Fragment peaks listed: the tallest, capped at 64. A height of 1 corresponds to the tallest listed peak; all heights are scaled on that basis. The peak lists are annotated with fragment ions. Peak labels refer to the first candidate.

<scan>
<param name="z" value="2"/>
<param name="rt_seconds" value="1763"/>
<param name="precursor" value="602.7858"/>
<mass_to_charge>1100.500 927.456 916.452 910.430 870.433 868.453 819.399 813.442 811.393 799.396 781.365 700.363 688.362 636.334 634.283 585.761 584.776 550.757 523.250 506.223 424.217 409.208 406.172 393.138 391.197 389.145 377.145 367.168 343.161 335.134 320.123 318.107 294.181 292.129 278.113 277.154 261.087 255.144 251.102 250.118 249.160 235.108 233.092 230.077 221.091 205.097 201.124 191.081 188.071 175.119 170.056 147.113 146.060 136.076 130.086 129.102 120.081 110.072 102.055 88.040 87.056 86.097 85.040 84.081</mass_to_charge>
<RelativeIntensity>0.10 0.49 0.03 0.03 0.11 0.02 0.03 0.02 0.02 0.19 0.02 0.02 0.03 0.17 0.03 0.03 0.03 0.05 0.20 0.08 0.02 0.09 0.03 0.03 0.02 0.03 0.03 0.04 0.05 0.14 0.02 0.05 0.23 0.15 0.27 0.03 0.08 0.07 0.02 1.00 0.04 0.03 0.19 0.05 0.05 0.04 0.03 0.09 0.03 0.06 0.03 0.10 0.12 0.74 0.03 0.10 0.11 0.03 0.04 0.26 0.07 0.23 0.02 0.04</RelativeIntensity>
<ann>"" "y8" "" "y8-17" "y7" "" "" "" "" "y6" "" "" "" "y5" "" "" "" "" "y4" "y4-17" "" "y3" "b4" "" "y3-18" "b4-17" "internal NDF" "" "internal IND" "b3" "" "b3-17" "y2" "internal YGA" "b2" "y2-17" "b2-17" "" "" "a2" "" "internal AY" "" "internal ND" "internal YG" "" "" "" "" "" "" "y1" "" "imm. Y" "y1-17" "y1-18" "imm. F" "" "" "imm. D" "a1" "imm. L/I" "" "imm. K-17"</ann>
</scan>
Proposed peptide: NYGAYINDFK
Confidence: almost certain
Calculated monoisotopic mass: 1203.5560 Da; Mass error: +0.8 ppm; Intensity explained: 79%; Protein match: Beta-galactosidase (GLB1, P16278); Protein positions: 484-493; Protein's organism: Homo sapiens

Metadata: The sample comes from Homo sapiens. Conditions of this sample: run type: fraction series; strain: Hep3B; material: cells; health: hepatocellular carcinoma; method: Q Exactive, data-dependent LC-MS/MS; fraction: fraction 2. The peptide ions were fragmented by HCD.